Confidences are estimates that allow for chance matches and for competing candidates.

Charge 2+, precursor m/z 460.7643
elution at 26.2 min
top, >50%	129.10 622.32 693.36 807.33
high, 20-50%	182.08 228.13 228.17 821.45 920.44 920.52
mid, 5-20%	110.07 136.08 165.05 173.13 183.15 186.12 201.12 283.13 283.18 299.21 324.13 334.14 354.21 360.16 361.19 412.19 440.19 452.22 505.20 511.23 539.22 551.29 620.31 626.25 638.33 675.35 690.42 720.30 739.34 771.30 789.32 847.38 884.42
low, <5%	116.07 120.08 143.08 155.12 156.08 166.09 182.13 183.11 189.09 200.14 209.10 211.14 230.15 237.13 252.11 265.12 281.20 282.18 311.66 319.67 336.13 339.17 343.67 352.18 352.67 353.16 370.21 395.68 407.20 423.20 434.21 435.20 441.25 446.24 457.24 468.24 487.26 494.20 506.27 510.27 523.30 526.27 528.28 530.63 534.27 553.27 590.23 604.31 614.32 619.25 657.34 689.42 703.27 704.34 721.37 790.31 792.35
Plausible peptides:
1. VKAPGKSSF | very strong
Molecular formula: C42H69N11O12
Precursor mass error: +1.4 ppm
Bond coverage: 5 of 8
From protein: Misshapen-like kinase 1 (MINK1, Q8N4C8)
Protein positions: 943-951
Taxon: Homo sapiens
Precursor neutral mass: 919.514 Da
Matched peaks:
mz,ion
693.36,y7
622.32,y6
920.52,precursor
228.17,b2
821.45,y8
283.18,internal PGK
354.21,internal KAPG
299.21,b3
675.35,y7-H2O
311.66,y6²⁺
281.20,b3-H2O
457.24,internal PGKSS
166.09,y1
120.08,imm. F
604.31,y6-H2O
468.24,y4
211.14,b2-NH3
282.18,b3-NH3
Likely interfering peptide: ISTNHADY, charge 2, m/z 460.71; its peaks: y1 182.08, b2 201.12, y4 505.20, b5 553.27, y5 619.25, y6 720.30, y7 807.33

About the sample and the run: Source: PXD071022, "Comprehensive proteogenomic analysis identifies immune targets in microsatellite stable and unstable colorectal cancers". Organism(s): Homo sapiens. Sample details: material: primary tumor tissue (colon); clinical group: colorectal adenocarcinoma; extract: HLA class I peptides (W6/32 immunoprecipitation). Was there a digestion step? No, the peptides were measured without protease treatment. The peptides were measured on Orbitrap Ascend.